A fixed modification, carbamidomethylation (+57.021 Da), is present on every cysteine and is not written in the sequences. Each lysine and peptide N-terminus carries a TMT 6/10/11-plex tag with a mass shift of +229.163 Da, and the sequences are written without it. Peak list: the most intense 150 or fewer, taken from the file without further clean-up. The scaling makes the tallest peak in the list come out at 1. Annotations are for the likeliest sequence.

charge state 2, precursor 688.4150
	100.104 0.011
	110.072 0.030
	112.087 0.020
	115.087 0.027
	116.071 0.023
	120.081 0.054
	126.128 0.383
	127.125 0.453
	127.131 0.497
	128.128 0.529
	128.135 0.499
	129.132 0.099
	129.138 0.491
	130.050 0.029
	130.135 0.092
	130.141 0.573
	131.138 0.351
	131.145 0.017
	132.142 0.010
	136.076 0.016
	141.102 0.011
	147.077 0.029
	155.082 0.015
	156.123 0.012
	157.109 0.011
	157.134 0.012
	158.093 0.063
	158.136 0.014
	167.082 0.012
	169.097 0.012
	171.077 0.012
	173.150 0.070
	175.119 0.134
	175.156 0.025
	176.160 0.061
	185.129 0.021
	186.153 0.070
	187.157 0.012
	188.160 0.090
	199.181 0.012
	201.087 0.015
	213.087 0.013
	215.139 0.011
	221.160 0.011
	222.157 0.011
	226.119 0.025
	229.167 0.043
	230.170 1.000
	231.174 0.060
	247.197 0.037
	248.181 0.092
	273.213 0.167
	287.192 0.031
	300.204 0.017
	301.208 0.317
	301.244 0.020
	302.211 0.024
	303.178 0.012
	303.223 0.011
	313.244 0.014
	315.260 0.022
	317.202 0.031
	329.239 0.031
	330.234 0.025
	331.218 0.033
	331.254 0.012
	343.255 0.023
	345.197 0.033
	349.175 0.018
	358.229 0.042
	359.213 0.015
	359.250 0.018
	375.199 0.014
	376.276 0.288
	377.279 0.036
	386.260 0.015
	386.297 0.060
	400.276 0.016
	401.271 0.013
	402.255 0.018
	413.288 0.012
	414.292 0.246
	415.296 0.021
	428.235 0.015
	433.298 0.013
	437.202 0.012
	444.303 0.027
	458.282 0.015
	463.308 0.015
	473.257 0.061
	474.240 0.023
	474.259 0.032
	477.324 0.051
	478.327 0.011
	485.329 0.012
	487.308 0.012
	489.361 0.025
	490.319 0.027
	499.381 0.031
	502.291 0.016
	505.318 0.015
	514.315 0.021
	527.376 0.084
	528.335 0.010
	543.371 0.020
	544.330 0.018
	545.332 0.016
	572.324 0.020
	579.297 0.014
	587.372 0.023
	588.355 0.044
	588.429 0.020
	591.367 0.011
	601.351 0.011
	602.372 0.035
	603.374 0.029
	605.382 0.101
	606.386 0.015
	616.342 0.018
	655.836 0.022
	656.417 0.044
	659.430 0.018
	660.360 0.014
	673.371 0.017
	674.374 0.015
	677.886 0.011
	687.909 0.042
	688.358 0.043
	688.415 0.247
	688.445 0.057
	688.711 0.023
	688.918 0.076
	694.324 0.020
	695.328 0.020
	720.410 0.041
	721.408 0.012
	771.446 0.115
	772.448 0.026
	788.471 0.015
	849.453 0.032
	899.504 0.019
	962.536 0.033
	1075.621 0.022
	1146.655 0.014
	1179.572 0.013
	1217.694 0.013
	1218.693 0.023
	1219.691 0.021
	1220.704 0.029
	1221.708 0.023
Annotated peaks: 230.170 -> cleaved tag | 130.141 -> reporter ion | 128.128 -> reporter ion | 128.135 -> reporter ion | 127.131 -> reporter ion | 129.138 -> reporter ion | 127.125 -> reporter ion | 126.128 -> reporter ion | 131.138 -> reporter ion | 301.208 -> b1 | 376.276 -> y1 | 688.415 -> p++ | 414.292 -> b2 | 273.213 -> a1 | 771.446 -> b5 | 605.382 -> y3 | 129.132 -> reporter ion | 130.135 -> reporter ion | 527.376 -> b3 | 688.918 -> p++ isotope | 473.257 -> y6-NH3++ | 231.174 -> cleaved tag isotope | 386.297 -> a2 | 477.324 -> y2 | 588.355 -> y3-NH3 | 656.417 -> b4 | 720.410 -> y4 | 377.279 -> y1 isotope | 962.536 -> y6 | 849.453 -> y5 | 499.381 -> a3 | 772.448 -> b5 isotope | 302.211 -> b1 isotope | 587.372 -> y3-H2O | 1075.621 -> y7 | 415.296 -> b2 isotope | 899.504 -> b6 | 359.250 -> y1-NH3 | 131.145 -> reporter ion | 606.386 -> y3 isotope | 721.408 -> y4 isotope | 478.327 -> y2 isotope | 132.142 -> reporter ion isotope
Top candidate: ALIEDQTK
How sure: near certain
Calculated mass: 1374.8124 Da
Matched intensity: 74%
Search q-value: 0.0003
Precursor neutral mass: 1374.815 Da
Residues whose order the peaks leave open: none

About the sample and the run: Sample organism: Emiliania huxleyi. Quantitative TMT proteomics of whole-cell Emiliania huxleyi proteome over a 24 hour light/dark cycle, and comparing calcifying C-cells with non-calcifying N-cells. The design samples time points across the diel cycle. The proteins underwent trypsin digestion. Precursors were fragmented using HCD; instrument: Q Exactive HF.